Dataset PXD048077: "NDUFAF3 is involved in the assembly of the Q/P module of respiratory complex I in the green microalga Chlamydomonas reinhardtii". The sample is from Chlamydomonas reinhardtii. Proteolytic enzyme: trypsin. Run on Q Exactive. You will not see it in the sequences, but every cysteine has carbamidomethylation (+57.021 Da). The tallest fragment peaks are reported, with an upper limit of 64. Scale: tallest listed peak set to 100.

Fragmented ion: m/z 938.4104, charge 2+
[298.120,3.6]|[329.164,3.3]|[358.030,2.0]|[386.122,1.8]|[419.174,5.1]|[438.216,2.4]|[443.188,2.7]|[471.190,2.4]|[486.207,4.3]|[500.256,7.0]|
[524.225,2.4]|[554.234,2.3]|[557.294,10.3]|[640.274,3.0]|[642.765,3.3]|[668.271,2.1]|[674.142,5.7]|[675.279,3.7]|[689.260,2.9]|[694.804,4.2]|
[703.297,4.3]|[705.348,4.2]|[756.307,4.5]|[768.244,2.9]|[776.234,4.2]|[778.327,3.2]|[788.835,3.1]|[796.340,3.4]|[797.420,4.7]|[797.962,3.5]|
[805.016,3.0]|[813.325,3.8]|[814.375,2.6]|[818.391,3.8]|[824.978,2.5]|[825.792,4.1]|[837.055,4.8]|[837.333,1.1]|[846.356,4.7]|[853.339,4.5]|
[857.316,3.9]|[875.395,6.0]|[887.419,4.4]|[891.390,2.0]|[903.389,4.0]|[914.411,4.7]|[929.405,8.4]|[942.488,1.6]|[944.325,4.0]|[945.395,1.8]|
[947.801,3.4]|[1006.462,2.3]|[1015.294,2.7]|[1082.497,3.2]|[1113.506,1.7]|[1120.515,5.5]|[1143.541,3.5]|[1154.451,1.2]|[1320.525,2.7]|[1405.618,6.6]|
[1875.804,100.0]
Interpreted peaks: y6 = 500.256 | y10 = 818.391 | y11 +G = 875.395 | y12 +M = 1006.462 | y14 +GG = 1120.515 | y17 +PGM = 1405.618 | y17++ = 703.297 | y20++ +GGG = 788.835 | b8 = 471.190 | b11 +PGM = 756.307 | b12 +G = 813.325 | y17-NH3++ = 694.804 | y22-NH3++ = 837.333 | b17-H2O = 1154.451 | precursor-H2O++ = 929.405
Best candidate: AGGGGGGGPGMGGMGGGFGPGGGGR
Match confidence: probable, 90%
PTMs: none
Mass error: +8.6 ppm
Bond coverage: 8 of 24
Source protein: Uncharacterized protein (CHLRE_02g147850v5, A0A2K3E3L7)
Position in protein: 425-449
Protein's organism: Chlamydomonas reinhardtii